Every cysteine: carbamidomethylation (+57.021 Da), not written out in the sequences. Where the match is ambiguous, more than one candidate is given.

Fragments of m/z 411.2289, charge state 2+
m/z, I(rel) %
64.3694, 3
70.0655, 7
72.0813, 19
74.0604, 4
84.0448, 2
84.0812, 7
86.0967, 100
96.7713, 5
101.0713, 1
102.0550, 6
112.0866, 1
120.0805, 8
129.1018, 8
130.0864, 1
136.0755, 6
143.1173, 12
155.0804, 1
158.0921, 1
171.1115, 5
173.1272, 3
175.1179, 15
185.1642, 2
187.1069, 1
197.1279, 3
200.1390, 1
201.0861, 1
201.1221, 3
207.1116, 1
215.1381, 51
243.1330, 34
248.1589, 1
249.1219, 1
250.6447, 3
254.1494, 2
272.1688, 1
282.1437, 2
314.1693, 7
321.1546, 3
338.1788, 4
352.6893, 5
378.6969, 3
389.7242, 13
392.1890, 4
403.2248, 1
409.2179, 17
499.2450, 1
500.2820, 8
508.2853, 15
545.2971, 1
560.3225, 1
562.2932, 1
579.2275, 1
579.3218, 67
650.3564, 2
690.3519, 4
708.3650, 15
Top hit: LEAVAYR
Estimated confidence: 98%
Competing matches: n/a
Modified residues: none
Monoisotopic mass: 820.4443 Da
Mass error: -1.3 ppm
Intensity explained: 79%
Cleavages seen: 6 of 6
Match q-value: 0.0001
Measured neutral mass: 820.443 Da
Order not fixed by the main ion series: none
Explained peaks:
86.0967	Imm-L/I
579.3218	y5
215.1381	a2
243.1330	b2
72.0813	Imm-V
409.2179	y3
175.1179	y1
708.3650	y6
508.2853	y4
143.1173	AV-CO internal
314.1693	b3
102.0550	Imm-E
136.0755	Imm-Y
171.1115	AV internal
690.3519	y6-H2O
338.1788	y2
392.1890	y3-NH3
321.1546	y2-NH3
84.0448	Imm-E-H2O
158.0921	y1-NH3
112.0866	Imm-R-NH3
201.0861	EA internal
562.2932	y5-NH3

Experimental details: Conditions of this sample: organism: Synechococcus; treatment: cyanophage infection. Peptides were produced with trypsin as the protease. These are HCD spectra acquired on Q Exactive.